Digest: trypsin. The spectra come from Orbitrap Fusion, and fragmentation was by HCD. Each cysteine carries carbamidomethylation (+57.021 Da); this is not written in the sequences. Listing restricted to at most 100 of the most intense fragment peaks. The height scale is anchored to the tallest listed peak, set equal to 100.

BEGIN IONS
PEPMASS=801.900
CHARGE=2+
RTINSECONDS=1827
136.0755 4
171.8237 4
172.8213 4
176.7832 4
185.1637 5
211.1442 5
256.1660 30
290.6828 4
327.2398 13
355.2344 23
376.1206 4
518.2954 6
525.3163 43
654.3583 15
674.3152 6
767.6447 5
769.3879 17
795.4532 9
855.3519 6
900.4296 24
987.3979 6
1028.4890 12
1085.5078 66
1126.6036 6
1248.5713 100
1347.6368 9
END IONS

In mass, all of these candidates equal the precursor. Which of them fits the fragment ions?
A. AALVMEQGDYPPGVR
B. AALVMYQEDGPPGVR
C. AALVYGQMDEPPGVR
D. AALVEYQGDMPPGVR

C: AALVYGQMDEPPGVR.

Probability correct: 99%
Annotated peaks:
| m/z | ion |
|---|---|
| 136.0755 | imm Y |
| 256.1660 | b3 |
| 327.2398 | a4 |
| 355.2344 | b4 |
| 376.1206 | MDE internal |
| 518.2954 | b5 |
| 525.3163 | y5 |
| 654.3583 | y6 |
| 769.3879 | y7 |
| 900.4296 | y8 |
| 1028.4890 | y9 |
| 1085.5078 | y10 |
| 1248.5713 | y11 |
| 1347.6368 | y12 |